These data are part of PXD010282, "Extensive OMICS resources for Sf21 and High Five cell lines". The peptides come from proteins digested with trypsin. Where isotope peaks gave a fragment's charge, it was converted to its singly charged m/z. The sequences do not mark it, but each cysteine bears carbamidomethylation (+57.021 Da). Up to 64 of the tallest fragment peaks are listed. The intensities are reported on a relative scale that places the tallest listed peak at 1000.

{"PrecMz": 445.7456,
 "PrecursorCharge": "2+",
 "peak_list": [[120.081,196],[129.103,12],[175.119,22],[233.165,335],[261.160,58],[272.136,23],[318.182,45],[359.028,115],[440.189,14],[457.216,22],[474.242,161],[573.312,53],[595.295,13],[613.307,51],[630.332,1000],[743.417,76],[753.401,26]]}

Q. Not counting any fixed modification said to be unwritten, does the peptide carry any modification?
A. Nope.

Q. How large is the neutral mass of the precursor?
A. 889.477 Da, obtained as 2 × (m/z − 1.00728).

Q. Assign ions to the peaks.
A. 120.081 is F immonium; 175.119 is y_1+; 233.165 is a_2+; 261.160 is b_2+; 272.136 is y_2-NH3+; 318.182 is b_3+; 457.216 is y_4-NH3+; 474.242 is y_4+; 573.312 is y_5+; 613.307 is y_6-NH3+; 630.332 is y_6+; 743.417 is y_7+

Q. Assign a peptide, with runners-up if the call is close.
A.
#1 FIGVGQNR - 99%

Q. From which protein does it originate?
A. Adenylosuccinate synthetase (LOC113504856, A0A7E5WS57, Trichoplusia ni), residues 319 to 326.

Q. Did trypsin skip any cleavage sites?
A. Missed cleavages: none.

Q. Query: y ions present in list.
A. y1, y4, y5, y6 and y7.